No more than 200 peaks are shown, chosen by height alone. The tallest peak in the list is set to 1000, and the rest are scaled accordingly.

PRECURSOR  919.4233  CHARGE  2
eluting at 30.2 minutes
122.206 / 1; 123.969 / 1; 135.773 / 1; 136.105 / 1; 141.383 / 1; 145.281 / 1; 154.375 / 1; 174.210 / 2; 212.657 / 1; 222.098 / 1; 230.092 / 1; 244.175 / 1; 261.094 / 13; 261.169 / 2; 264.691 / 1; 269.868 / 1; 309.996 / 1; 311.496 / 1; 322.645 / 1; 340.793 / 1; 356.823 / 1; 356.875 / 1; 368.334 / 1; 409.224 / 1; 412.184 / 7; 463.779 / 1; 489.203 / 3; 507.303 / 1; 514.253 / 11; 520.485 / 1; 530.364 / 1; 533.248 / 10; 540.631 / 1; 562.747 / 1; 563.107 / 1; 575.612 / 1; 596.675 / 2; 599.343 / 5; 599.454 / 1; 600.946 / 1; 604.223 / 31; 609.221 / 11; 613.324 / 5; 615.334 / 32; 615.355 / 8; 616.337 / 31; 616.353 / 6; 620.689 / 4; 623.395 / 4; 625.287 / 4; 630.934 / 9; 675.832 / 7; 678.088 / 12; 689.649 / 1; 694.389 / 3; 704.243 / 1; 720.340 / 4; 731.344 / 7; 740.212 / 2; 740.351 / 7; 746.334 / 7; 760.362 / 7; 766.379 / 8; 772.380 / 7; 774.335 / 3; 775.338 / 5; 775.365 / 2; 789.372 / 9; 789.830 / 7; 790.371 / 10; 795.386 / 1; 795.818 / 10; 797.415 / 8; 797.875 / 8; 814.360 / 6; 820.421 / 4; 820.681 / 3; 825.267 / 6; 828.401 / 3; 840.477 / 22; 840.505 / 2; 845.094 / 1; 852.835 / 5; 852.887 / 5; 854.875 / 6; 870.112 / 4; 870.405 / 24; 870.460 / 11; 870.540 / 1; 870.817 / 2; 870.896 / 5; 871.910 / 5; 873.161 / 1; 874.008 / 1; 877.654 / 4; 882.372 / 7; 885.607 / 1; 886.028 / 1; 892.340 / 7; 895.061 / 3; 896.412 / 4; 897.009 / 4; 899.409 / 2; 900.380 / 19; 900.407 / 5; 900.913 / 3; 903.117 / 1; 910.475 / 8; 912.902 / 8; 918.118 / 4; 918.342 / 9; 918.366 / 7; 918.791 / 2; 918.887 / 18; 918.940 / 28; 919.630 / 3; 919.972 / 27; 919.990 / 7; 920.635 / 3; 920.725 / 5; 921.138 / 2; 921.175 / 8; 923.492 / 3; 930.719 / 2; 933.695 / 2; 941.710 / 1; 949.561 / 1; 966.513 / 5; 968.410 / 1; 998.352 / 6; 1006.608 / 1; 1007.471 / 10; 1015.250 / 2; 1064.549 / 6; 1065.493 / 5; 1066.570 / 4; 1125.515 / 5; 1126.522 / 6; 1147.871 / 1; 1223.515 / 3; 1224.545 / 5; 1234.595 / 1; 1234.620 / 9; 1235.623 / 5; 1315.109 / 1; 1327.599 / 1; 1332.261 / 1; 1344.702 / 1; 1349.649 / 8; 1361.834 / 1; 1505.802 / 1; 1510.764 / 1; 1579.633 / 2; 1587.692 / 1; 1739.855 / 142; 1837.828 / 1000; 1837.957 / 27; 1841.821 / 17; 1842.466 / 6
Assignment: MEVEDGLGS[Phospho]PKPEEIK [0.90]
Molecular formula: C75H125N18O31PS; Error: +5.7 ppm; Explained intensity: 60%; Cleavages seen: 8 of 15; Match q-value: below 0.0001; Protein's organism: Homo sapiens; Observed mass: 1836.832 Da
Assigned peaks:
261.094	b2
489.203	b4
604.223	b5
615.334	y5
746.334	a7
774.335	b7
789.372	y14^2+
789.830	b14^2+
840.477	y7
900.380	b9-98
966.513	y9-98
998.352	b9
1007.471	y8
1125.515	b11-98
1126.522	b11-98 isotope
1223.515	b11
1234.595	y11
1349.649	y12
1837.828	precursor

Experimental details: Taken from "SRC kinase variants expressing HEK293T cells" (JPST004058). Source organism: Homo sapiens. Recorded for this sample: strain: HEK293T; material: cell lysate; extract: TiO2 phosphopeptide enrichment. Proteolytic enzyme: trypsin.